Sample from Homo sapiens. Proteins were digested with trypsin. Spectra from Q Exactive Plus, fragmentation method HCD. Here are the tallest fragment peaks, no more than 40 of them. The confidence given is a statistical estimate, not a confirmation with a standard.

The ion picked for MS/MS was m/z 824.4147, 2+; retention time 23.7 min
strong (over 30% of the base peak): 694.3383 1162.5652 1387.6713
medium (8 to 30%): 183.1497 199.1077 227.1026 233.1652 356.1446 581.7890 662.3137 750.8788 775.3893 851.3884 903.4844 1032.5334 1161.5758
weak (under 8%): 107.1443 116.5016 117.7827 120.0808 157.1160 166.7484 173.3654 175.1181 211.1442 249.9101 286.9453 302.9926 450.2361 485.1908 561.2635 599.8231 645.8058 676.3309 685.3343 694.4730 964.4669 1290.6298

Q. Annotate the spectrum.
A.
- y11++, 694.3383
- y11, 1387.6713
- a2, 233.1652
- y6, 775.3893
- y5, 662.3137
- y7, 903.4844
- y9, 1161.5758
- y8, 1032.5334
- PE internal, 227.1026
- PEE internal, 356.1446
- LP-CO internal, 183.1497
- PE-CO internal, 199.1077
- y12++, 750.8788
- y10++, 645.8058
- imm. F, 120.0808
- y10, 1290.6298
- y4, 561.2635
- LP internal, 211.1442
- y1, 175.1181
- PEEE internal, 485.1908
- y11-H2O++, 685.3343

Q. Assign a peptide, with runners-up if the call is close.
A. FLPEEEKLTEQER
Confidence: 99%

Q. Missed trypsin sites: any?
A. 1, located after K7.

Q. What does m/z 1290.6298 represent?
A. m/z 1290.6298: y10, the last 10 residues (EEEKLTEQER), charge 1+.

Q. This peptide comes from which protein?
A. KIF-binding protein (KIFBP, Q96EK5), residues 187 to 199.

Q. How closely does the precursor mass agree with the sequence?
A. The theoretical value, m/z 824.4149, yields a relative error of -0.2 ppm.